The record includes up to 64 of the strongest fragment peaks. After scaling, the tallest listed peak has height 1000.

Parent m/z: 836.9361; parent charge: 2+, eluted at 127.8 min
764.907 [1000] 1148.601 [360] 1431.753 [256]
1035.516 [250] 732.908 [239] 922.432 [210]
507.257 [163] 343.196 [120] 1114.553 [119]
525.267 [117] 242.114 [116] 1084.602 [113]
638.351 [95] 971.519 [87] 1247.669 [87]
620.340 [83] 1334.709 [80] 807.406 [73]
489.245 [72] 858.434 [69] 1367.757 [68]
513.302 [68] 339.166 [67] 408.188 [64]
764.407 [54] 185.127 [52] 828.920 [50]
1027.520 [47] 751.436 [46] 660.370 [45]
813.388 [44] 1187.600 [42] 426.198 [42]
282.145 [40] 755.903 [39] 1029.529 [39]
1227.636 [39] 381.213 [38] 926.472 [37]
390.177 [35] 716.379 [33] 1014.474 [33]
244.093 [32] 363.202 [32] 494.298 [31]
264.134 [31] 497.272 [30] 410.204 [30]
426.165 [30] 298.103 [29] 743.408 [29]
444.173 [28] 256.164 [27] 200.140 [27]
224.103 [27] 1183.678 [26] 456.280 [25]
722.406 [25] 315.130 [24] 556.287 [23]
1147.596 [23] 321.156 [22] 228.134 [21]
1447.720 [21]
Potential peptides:
  SGPPSVLIDM(+15.99)FGISAR(+10.01)	99%
Mods: oxidation on M10 and a heavy SILAC label on R16
Calculated mass: 1671.8530 Da
Share of listed intensity explained: 82%
Backbone bonds with an ion: 14 of 15
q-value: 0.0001
Source protein: transketolase (Tkt, Q9VHN7)
Neutral mass: 1671.858 Da
Ion assignments: 764.907 -> y14^2, 1148.601 -> y10, 1431.753 -> y13, 1035.516 -> y9, 732.908 -> y14-CH4SO^2, 922.432 -> y8, 507.257 -> b6-H2O, 343.196 -> y3, 525.267 -> b6, 242.114 -> b3, 1084.602 -> y10-CH4SO, 638.351 -> b7, 971.519 -> y9-CH4SO, 1247.669 -> y11, 620.340 -> b7-H2O, 1334.709 -> y12, 807.406 -> y7, 858.434 -> y8-CH4SO, 1367.757 -> y13-CH4SO, 513.302 -> y5, 339.166 -> b4, 408.188 -> b5-H2O, 185.127 -> y1, 751.436 -> b8, 660.370 -> y6, 426.198 -> b5, 282.145 -> internal PPS, 755.903 -> y14-H2O^2, 381.213 -> internal PPSV, 716.379 -> y13^2, 494.298 -> internal PPSVL, 264.134 -> internal PPS-H2O, 497.272 -> a6, 743.408 -> y7-CH4SO, 256.164 -> y2, 224.103 -> b3-H2O, 1183.678 -> y11-CH4SO, 456.280 -> y4, 321.156 -> b4-H2O

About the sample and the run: The sample was taken from Drosophila melanogaster. Conditions of this sample: strain: S2R+; material: cells; silac mix: Hakai knockdown (heavy) vs lacZ control knockdown (light), forward. The enzyme used for digestion was trypsin. Fragmentation was carried out by HCD, with Q Exactive Plus as the instrument.